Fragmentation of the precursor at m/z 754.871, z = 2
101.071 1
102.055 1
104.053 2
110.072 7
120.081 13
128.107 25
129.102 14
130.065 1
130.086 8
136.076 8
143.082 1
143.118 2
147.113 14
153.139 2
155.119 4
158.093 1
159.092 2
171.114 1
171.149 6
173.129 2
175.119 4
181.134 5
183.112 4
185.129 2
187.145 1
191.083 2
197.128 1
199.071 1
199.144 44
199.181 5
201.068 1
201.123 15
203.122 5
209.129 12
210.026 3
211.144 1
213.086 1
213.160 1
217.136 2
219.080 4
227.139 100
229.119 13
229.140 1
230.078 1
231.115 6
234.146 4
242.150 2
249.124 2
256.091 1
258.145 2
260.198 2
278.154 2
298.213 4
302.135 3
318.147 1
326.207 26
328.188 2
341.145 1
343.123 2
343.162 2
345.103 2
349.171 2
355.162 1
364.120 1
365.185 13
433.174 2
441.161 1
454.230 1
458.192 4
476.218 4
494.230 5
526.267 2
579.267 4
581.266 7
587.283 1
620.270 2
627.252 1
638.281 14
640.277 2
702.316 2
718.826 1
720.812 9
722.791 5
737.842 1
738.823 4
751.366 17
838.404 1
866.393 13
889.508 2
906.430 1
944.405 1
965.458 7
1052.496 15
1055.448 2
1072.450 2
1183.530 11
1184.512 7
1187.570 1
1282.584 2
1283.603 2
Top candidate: [+42.0106]-LAVMSVDLGSESMK
Chance of being right: 99%
Also possible: none
Calculated mass: 1507.7262 Da | Matched intensity: 72% | Bond coverage: 12 of 13 | Source protein: Hypoxia up-regulated protein 1 (HYOU1, Q9Y4L1) | Order not fixed by the main ion series: L1-A2
Identified fragments:
147.113,y1
278.154,y2
365.185,y3
494.230,y4
581.266,y5
638.281,y6
751.366,y7
866.393,y8
965.458,y9
1052.496,y10
1183.530,y11
227.139,b2
326.207,b3
129.102,y1-H2O
130.086,y1-NH3
476.218,y4-H2O
620.270,y6-H2O
209.129,b2-H2O
526.267,b5-H2O
128.107,a1
199.144,a2
298.213,a3
143.118,AV-CO internal
171.114,AV internal
191.083,MS-CO internal
201.068,MS-H2O internal
201.123,DL-CO internal
203.122,VM-CO internal
219.080,MS internal
229.119,DL internal
231.115,VM internal
258.145,LGS internal
302.135,SVD internal
318.147,VMS internal
328.188,VDL internal
433.174,MSVD internal
102.055,imm. E
104.053,imm. M

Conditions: The sample was sourced from Homo sapiens. Sample details: material: ejaculated spermatozoa. Fragmentation was done with HCD.